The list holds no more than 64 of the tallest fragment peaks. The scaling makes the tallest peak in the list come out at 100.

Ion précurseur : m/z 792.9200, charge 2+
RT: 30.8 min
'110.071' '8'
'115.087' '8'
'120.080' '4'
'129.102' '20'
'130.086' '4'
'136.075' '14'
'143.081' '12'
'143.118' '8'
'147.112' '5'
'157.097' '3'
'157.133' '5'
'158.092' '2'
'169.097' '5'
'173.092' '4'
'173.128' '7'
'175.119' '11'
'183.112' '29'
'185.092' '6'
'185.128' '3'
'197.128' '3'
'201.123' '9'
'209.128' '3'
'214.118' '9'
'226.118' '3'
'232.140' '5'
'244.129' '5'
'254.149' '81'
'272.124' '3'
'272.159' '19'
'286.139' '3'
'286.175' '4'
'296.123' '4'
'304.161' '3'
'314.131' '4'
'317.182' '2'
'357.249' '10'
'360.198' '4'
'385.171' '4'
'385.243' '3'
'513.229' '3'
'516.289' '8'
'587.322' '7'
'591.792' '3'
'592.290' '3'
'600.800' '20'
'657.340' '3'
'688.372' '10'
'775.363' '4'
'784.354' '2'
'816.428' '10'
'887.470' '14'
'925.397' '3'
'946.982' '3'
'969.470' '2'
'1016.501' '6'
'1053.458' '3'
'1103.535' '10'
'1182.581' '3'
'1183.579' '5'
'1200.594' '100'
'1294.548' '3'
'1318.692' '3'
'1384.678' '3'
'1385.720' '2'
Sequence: VTALPSEAQTAGVQGR
Chance of being right: 0.99
Not ruled out: -
Monoisotopic mass: 1583.8267 Da; Intensity explained: 77%; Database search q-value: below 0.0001; Organism: Phaeodactylum tricornutum; Measured neutral mass: 1583.825 Da; Residues whose order the peaks leave open: V1-T2, G12-V13
Peak labels: 175.12 is y1 +R, 232.14 is y2 +G, 360.20 is y3 +Q, 516.29 is y5 +GV, 587.32 is y6 +A, 688.37 is y7 +T, 816.43 is y8 +Q, 887.47 is y9 +A, 1016.50 is y10 +E, 1103.54 is y11 +S, 1200.59 is y12 +P, 600.80 is y12++, 657.34 is y13++ +L, 201.12 is b2 +VT, 272.16 is b3 +A, 385.24 is b4 +L, 158.09 is y1-NH3, 1182.58 is y12-H2O, 1183.58 is y12-NH3, 591.79 is y12-H2O++, 592.29 is y12-NH3++, 183.11 is b2-H2O, 254.15 is b3-H2O, 173.13 is a2, 357.25 is a4, 129.10 is int GV-CO, 157.10 is int GV, 157.13 is int AL-CO, 173.09 is int TA, 185.09 is int PS, 185.13 is int AL, 286.18 is int TAL, 296.12 is int PSE-H2O, 314.13 is int PSE, 385.17 is int PSEA, 513.23 is int PSEAQ

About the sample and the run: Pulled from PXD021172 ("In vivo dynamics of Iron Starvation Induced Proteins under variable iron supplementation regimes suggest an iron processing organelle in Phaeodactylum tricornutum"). In terms of species, the sample is from Phaeodactylum tricornutum. The study follows the in vivo localisation of fluorescently tagged iron starvation induced proteins in the diatom Phaeodactylum tricornutum under different iron sources and iron status. A global proteomic analysis compared iron-deficient cells with iron-deficient cells exposed to the siderophore-analogue gallium-desferrichrome (Ga(III)-DFCH) to identify cellular responses to siderophores. Recorded for this sample: material: cells. Digested with trypsin. The data come from Q Exactive Plus.